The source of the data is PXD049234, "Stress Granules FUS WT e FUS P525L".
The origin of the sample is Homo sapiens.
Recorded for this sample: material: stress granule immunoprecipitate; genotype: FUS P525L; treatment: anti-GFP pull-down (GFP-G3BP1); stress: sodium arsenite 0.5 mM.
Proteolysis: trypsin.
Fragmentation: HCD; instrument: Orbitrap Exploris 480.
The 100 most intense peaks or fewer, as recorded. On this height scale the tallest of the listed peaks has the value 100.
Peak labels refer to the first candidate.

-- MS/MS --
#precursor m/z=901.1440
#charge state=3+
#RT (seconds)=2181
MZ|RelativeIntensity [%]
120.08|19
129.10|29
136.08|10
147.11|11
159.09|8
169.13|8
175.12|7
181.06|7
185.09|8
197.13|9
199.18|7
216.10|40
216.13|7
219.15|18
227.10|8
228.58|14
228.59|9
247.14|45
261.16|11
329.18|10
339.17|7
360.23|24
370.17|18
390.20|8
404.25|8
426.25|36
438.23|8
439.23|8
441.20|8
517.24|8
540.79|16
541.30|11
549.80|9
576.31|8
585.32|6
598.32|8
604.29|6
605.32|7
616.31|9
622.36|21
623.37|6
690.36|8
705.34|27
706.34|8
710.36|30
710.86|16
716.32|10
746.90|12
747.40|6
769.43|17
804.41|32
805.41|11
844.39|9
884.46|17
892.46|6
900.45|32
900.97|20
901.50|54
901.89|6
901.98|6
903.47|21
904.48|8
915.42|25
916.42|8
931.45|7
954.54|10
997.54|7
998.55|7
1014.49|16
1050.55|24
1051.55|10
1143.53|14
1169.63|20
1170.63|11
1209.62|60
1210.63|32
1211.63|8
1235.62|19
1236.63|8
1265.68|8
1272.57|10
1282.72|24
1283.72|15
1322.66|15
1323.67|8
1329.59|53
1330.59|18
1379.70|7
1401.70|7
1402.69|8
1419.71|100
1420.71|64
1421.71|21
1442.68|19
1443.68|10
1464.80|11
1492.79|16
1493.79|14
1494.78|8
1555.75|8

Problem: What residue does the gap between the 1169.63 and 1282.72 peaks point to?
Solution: The match is leucine or isoleucine (L/I): gap 113.09, residue mass 113.08.

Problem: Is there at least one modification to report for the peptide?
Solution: No modifications to list.

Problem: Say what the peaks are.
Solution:
ion	m/z
y1+	147.11
y3+	261.16
y4+	390.20
y6+	604.29
y7+	705.34
y8+	804.41
y9+	903.47
y10+	1050.55
y12+	1235.62
y13+	1322.66
y14+	1419.71
y14++	710.36
b2+	216.10
b3+	329.18
b8+	884.46
b9+	997.54
b10++	549.80
b11+	1169.63
b11++	585.32
b12+	1282.72
y1-H2O+	129.10
y14-H2O+	1401.70
y14-NH3+	1402.69
b10-H2O++	540.79
b11-H2O++	576.31
b12-NH3+	1265.68
internal PS	185.09
internal SK	216.13
internal FV-CO	219.15
internal FV	247.14
internal PSGQ	370.17
internal PSGQF	517.24
internal PSGQFV	616.31
immonium F	120.08
immonium W	159.09
b10-H2O++ isotope	541.30
y7+ isotope	706.34
y14++ isotope	710.86
y8+ isotope	805.41
b9+ isotope	998.55
y10+ isotope	1051.55
b11+ isotope	1170.63
y12+ isotope	1236.63
b12+ isotope	1283.72
y13+ isotope	1323.67
y14+ isotope	1420.71
y14+ 2nd isotope	1421.71

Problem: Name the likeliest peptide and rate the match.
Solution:
- SQLSKPWGITALPSGQFVVTDVEGGK, 99%